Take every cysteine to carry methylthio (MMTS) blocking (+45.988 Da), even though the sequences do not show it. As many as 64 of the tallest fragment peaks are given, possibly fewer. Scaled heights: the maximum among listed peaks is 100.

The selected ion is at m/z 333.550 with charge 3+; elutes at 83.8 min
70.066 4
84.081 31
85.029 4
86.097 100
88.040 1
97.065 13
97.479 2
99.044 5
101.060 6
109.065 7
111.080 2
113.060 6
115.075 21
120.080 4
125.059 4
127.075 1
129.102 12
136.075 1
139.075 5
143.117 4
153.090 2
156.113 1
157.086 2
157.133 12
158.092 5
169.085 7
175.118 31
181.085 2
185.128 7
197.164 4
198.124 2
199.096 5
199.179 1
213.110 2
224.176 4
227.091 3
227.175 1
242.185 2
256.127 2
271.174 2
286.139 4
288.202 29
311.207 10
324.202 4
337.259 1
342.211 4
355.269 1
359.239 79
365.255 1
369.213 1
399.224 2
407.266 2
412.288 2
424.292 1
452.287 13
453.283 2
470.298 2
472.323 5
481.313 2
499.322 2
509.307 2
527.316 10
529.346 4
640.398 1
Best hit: KILNEIIR
Estimated confidence: very likely
PTMs: none | Elemental formula: C45H83N13O12 | Theoretical neutral mass: 997.6284 Da | Explained intensity: 43% | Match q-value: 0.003 | Species: Saccharomyces cerevisiae | Observed mass: 997.628 Da | Order not shown by the fragments: K1-I2, N4-I6
Matched peaks:
* 175.118 = y(1)
* 288.202 = y(2)
* 242.185 = b(2)
* 355.269 = b(3)
* 158.092 = y(1)-NH3
* 271.174 = y(2)-NH3
* 224.176 = b(2)-H2O
* 337.259 = b(3)-H2O
* 452.287 = b(4)-NH3
* 84.081 = immonium K-NH3
* 86.097 = immonium L/I

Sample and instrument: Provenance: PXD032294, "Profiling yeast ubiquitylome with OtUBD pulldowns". The sample analysed here came from Saccharomyces cerevisiae. Yeast grown in YPD to mid-log phase and lysed by cryogrinding with NEM. Lysate was native or urea-denatured, then pulled down with OtUBD or control resin and eluted with glycine pH 2.5. Proteins were MMTS-alkylated, trypsin-digested and analysed by LC-MS/MS on a Q Exactive. Experimental condition: material: whole cell lysate, affinity pulldown eluate; medium: YPD; time: mid-exponential phase. The proteins were cleaved with trypsin. Instrument = Q Exactive.